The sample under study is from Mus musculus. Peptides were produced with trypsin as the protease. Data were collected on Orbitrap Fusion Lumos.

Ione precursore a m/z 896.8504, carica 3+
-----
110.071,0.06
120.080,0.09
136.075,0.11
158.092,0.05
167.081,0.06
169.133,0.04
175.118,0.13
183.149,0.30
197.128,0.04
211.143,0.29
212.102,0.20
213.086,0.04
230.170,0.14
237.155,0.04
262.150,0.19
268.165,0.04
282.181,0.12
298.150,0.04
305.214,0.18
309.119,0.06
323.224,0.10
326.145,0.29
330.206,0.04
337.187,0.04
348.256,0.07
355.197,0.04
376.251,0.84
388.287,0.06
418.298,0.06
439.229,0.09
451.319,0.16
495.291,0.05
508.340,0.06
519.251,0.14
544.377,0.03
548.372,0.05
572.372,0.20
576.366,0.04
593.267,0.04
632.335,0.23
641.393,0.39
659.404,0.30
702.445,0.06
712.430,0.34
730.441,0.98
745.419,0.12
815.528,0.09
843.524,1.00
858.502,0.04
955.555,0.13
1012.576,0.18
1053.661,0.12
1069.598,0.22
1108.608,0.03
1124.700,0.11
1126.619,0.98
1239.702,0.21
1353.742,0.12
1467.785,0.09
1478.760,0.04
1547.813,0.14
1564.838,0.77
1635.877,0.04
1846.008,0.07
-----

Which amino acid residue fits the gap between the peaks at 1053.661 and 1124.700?
For a gap of 71.039, the match is alanine (A), with residue mass 71.037.

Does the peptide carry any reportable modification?
Yes, it bears a TMTpro tag on the N-terminus.

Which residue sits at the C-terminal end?
Arginine, symbol R.

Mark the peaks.
175.118,y1 +R
262.150,y2 +S
519.251,y5 +GAE
632.335,y6 +L
745.419,y7 +I
858.502,y8 +I
955.555,y9 +P
1012.576,y10 +G
1069.598,y11 +G
1126.619,y12 +G
1239.702,y13 +L
1353.742,y14 +N
1467.785,y15 +N
1564.838,y16 +P
1635.877,y17 +A
1846.008,y19 +PL
376.251,b1 +[TMTpro]-A
572.372,b3 +PV
659.404,b4 +S
730.441,b5 +A
843.524,b6 +L
1053.661,b8 +PL
1124.700,b9 +A
158.092,y1-NH3
1547.813,y16-NH3
641.393,b4-H2O
712.430,b5-H2O
348.256,a1
544.377,a3
702.445,a5
815.528,a6
169.133,int PV-CO
183.149,int LP-CO
197.128,int PV
211.143,int LP
212.102,int PN
268.165,int GPI
282.181,int ALP
326.145,int PNN
355.197,int PVSA
439.229,int PNNL
305.214,whole tag

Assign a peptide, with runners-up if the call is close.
{"[TMTpro]-APVSALPLAPNNLGGGPIILGAESR": "secure, 99%"}

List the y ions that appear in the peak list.
y1, y2, y5, y6, y7, y8, y9, y10, y11, y12, y13, y14, y15, y16, y17 and y19.

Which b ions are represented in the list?
b1, b3, b4, b5, b6, b8 and b9.